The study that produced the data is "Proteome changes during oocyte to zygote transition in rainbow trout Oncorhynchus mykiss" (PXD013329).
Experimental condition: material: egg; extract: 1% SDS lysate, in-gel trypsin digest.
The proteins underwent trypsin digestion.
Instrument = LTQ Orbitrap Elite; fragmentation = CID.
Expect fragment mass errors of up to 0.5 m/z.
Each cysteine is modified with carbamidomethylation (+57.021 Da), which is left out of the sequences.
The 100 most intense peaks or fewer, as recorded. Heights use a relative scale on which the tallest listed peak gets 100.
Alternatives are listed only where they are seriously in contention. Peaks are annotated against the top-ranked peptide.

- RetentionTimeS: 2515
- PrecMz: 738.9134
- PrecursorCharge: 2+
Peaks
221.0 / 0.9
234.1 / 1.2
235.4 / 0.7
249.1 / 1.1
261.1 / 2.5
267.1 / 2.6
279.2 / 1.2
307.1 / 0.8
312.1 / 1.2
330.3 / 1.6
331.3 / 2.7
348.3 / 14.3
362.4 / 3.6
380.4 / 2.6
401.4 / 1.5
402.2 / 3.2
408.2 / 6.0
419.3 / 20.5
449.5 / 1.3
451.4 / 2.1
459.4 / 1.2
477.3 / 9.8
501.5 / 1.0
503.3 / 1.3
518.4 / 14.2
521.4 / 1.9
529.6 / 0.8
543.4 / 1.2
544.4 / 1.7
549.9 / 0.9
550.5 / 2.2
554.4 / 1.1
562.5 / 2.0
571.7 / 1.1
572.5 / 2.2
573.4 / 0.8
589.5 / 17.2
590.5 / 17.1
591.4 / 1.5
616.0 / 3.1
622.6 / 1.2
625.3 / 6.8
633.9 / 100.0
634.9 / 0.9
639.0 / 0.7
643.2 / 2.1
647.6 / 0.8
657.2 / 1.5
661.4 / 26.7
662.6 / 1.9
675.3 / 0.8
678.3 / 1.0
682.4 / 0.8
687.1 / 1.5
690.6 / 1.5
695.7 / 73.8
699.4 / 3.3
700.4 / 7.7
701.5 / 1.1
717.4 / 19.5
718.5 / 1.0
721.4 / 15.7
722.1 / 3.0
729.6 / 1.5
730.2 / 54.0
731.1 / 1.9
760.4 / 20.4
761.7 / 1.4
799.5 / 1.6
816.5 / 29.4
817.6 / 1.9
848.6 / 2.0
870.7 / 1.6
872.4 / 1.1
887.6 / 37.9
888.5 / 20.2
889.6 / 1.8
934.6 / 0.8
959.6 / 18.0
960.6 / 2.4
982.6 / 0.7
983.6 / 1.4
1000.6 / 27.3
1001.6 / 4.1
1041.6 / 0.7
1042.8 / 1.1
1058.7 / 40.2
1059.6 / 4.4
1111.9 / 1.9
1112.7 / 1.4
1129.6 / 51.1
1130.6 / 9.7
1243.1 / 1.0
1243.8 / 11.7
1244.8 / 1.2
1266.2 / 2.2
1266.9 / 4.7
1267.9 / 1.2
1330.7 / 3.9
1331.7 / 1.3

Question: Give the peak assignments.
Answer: y3 or b3 at 348.3; y4-NH3 at 402.2; y4 at 419.3; b4 at 477.3; y5 at 518.4; a5 at 562.5; y6 at 589.5; y12++ at 633.9; b6 at 661.4; b6 13C at 662.6; y7-H2O at 699.4; y7-NH3 at 700.4; y7-NH3 13C at 701.5; y7 at 717.4; y7 13C at 718.5; precursor-H2O++ at 730.2; b7 at 760.4; y8 at 816.5; y8 13C at 817.6; y9 at 887.6; b9 at 959.6; b9 13C at 960.6; y10 at 1000.6; y10 13C at 1001.6; b10 at 1058.7; b10 13C at 1059.6; y11 at 1129.6; y11 13C at 1130.6; b12 at 1243.8; b12 13C at 1244.8; y12 at 1266.9; y12 13C at 1267.9; b13 at 1330.7; b13 13C at 1331.7

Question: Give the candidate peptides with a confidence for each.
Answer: PIHELAVQAVANSK
Confidence in the match: confident